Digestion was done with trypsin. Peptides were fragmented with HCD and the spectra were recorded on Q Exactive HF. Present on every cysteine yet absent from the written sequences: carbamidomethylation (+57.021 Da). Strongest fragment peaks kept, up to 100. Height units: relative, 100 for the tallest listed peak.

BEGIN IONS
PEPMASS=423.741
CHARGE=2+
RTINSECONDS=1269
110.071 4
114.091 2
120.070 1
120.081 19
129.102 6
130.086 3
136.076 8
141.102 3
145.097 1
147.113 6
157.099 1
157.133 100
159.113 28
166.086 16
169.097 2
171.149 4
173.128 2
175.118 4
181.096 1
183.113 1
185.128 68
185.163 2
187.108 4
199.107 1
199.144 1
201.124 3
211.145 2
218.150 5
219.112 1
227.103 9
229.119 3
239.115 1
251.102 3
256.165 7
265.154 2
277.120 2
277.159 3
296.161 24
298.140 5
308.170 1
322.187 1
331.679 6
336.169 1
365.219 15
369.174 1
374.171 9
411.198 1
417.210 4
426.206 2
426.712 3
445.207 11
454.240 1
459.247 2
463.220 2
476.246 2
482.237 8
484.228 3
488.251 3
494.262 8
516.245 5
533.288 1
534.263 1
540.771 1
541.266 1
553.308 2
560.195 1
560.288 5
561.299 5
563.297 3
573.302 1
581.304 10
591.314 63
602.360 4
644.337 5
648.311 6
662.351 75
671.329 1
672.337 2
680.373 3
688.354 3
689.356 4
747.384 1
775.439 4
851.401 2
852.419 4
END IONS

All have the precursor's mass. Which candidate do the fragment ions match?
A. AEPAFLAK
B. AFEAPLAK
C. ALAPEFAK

C; ALAPEFAK.

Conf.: 0.99
Peak identities:
- y1, 147.113
- y2, 218.150
- y3, 365.219
- y4, 494.262
- y5, 591.314
- y5++, 296.161
- y6, 662.351
- y6++, 331.679
- y7, 775.439
- b2, 185.128
- b3, 256.165
- y1-H2O, 129.102
- y1-NH3, 130.086
- y2-NH3, 201.124
- y4-H2O, 476.246
- y5-H2O, 573.302
- y6-H2O, 644.337
- a2, 157.133
- internal-AP-CO, 141.102
- internal-AP, 169.097
- internal-PE-CO, 199.107
- internal-FA, 219.112
- internal-PE, 227.103
- internal-EF, 277.120
- internal-APE, 298.140
- internal-PEF, 374.171
- internal-APEF, 445.207
- imm F, 120.081